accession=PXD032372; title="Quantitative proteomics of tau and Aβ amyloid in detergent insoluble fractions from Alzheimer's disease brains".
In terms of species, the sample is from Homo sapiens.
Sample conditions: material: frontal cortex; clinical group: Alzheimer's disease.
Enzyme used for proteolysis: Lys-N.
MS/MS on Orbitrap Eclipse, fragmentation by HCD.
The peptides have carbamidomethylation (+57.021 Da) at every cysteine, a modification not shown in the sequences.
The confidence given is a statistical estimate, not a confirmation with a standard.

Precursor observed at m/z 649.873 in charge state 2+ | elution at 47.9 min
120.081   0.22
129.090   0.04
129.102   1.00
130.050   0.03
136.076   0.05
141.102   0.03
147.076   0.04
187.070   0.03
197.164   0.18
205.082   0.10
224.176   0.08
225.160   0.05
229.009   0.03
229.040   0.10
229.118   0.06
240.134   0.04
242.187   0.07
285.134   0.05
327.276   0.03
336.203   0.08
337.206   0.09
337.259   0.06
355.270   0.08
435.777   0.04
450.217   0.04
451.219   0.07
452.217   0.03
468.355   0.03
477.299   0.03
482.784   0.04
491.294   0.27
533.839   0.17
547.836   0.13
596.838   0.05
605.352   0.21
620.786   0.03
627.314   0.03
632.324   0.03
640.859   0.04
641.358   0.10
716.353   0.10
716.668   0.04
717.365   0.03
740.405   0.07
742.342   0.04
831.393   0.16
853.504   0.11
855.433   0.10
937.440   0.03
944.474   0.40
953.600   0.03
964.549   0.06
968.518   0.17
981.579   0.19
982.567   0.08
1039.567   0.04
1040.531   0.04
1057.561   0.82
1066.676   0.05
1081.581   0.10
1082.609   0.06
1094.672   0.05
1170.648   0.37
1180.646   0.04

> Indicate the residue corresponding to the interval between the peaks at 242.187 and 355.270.
The residue matching the gap of 113.083 is leucine or isoleucine (L/I), residue mass 113.084.

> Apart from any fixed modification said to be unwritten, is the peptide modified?
No, none to report.

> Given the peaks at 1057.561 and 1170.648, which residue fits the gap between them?
Observed 113.087, residue mass 113.084, matched to leucine or isoleucine (L/I).

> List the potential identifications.
KLLLDRGGQIDA
Probability correct: 99%

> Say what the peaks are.
* 205.082 = y2
* 831.393 = y8
* 944.474 = y9
* 1057.561 = y10
* 1170.648 = y11
* 242.187 = b2
* 355.270 = b3
* 468.355 = b4
* 981.579 = b9
* 491.294 = b9^2
* 1094.672 = b10
* 547.836 = b10^2
* 605.352 = b11^2
* 187.070 = y2-18
* 1039.567 = y10-18
* 1040.531 = y10-17
* 224.176 = b2-18
* 225.160 = b2-17
* 337.259 = b3-18
* 964.549 = b9-17
* 482.784 = b9-17^2
* 596.838 = b11-17^2
* 327.276 = a3
* 1066.676 = a10
* 640.859 = prec-18^2
* 641.358 = prec-17^2
* 229.118 = int. LD

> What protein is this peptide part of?
Ankyrin-2 (ANK2, Q01484), residues 283 to 294.